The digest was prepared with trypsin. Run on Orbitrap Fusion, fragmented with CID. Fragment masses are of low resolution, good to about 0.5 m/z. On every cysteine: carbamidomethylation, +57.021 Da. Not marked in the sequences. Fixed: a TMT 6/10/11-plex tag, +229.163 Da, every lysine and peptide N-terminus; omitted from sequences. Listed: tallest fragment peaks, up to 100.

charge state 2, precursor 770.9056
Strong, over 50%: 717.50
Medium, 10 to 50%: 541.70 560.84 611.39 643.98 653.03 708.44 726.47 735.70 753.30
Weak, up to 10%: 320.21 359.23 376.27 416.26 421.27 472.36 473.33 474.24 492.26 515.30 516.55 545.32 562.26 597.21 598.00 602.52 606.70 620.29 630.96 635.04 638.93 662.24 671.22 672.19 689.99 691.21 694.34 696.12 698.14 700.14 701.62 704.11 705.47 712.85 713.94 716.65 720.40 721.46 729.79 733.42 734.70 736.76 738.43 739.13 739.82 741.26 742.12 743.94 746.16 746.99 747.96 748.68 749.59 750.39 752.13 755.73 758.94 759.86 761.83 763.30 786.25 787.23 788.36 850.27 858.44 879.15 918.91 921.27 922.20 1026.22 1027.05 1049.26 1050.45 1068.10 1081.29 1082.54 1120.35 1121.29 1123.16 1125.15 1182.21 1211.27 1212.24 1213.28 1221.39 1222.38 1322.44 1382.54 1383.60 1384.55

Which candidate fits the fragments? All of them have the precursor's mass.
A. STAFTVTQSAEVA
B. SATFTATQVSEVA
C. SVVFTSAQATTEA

C: SVVFTSAQATTEA.

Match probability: 99%
Annotation: {"691.21": "y7", "879.15": "y9", "1026.22": "y10", "515.30": "b3", "662.24": "b4", "763.30": "b5", "850.27": "b6", "921.27": "b7", "1049.26": "b8", "1120.35": "b9", "1221.39": "b10", "1322.44": "b11", "643.98": "b4-H2O", "761.83": "parent-H2O²⁺", "922.20": "b7 M+1", "1027.05": "y10 M+1", "1050.45": "b8 M+1", "1121.29": "b9 M+1", "1222.38": "b10 M+1"}